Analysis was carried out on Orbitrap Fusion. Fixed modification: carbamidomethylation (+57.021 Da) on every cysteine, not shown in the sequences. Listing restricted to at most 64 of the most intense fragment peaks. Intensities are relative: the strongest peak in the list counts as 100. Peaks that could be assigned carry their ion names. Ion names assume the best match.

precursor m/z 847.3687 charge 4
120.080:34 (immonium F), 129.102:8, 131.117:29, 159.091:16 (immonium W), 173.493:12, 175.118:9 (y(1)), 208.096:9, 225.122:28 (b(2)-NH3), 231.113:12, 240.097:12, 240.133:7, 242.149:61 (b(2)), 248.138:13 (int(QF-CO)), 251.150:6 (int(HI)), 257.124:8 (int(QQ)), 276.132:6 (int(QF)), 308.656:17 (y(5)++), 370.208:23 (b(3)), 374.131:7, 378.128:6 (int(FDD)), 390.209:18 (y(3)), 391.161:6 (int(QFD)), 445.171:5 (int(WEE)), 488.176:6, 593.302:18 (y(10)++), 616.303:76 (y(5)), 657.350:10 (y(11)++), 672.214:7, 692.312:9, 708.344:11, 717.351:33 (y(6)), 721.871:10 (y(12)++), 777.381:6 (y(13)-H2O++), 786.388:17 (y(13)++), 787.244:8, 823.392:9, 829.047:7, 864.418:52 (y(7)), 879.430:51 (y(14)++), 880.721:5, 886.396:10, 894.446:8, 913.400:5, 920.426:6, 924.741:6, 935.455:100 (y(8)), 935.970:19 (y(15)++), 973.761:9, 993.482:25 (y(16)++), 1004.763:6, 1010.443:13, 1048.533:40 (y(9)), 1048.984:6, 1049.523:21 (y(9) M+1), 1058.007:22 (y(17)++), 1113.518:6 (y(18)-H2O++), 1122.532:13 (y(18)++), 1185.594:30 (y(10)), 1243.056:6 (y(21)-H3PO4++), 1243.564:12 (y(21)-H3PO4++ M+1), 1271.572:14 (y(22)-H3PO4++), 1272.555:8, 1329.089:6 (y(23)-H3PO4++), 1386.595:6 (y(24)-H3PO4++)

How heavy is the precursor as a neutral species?
3385.446 Da; that is (m/z − 1.00728) times 4.

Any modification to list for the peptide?
Yes: phosphorylation on S9.

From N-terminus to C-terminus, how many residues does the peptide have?
It has 28 residues.

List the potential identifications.
IQQFDDGGS[+79.9663]DEEDIWEEKHIAFTPESQR
Probability correct: 99%

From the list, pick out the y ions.
y1, y3, y5, y6, y7, y8, y9, y10, y11, y12, y13, y14, y15, y16, y17 and y18.

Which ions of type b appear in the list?
b2 and b3.